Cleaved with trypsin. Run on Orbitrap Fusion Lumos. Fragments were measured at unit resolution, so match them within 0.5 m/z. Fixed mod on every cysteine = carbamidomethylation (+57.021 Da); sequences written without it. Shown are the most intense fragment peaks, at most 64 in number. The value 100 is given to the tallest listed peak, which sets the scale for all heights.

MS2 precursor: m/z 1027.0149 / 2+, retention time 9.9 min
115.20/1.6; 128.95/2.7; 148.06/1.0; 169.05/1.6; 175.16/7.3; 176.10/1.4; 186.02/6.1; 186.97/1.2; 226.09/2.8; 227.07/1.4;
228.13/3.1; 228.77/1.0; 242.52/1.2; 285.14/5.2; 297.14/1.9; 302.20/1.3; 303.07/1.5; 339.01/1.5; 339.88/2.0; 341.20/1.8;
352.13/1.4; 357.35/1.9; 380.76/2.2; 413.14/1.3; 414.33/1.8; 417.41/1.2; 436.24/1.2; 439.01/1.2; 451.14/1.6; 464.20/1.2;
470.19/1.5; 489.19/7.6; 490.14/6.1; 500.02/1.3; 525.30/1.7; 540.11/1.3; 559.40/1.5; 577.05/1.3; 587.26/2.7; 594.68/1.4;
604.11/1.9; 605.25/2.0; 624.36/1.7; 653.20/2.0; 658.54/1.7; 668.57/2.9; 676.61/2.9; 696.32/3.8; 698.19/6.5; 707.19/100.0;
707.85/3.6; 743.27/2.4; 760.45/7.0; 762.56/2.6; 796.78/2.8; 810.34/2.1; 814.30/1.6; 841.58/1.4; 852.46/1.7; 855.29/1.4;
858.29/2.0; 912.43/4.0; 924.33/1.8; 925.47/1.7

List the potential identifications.
GQVQLDPQALQDRDWQR, secure, 99%

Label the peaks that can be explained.
y1 = 175.16; y3 = 489.19; y5 = 760.45; y11++ = 707.19; b2 = 186.02; y4-NH3 = 587.26; y5-NH3 = 743.27

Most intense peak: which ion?
At m/z 707.19: y11++, corresponding to the last 11 residues (PQALQDRDWQR), charge 2+.

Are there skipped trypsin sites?
1 skipped, after R13.

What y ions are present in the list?
y1, y3, y5 and y11.